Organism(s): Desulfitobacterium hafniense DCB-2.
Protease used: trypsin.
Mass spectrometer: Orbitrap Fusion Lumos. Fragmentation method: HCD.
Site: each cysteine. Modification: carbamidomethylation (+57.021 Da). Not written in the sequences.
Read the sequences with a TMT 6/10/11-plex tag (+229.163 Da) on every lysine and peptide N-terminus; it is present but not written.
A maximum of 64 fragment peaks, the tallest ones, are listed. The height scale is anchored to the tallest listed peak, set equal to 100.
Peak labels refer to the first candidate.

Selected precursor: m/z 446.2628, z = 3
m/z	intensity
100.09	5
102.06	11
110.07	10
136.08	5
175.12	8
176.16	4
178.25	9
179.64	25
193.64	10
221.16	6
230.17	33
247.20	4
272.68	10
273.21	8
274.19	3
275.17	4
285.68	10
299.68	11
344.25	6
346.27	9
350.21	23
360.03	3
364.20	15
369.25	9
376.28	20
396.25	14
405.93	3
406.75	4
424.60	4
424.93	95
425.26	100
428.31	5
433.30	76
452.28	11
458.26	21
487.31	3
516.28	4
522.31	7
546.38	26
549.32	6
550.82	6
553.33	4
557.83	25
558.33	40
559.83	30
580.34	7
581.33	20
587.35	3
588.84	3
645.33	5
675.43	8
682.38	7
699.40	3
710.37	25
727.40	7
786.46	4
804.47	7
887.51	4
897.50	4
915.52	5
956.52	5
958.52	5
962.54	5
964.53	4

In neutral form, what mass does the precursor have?
(m/z − 1.00728) × 3 = 1335.767 Da.

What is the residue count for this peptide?
Length: 7 residues.

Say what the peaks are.
y1 +K at 376.28; y2 +G at 433.30; y3 +L at 546.38; y4 +E at 675.43; y5 +E at 804.47; b1^2 +R at 193.64; y5-H2O at 786.46; y6-CH4SO at 887.51; b2-NH3 at 516.28; b3-NH3 at 645.33; b4-CH4SO at 727.40; b6-CH4SO at 897.50; parent-CH4SO^3 at 424.93; immonium E at 102.06; cleaved tag at 230.17; parent-CH4SO^3 isotope at 425.26

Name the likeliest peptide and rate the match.
RM[+15.9949]EELGK (prob. 0.99)

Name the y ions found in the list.
y1, y2, y3, y4 and y5.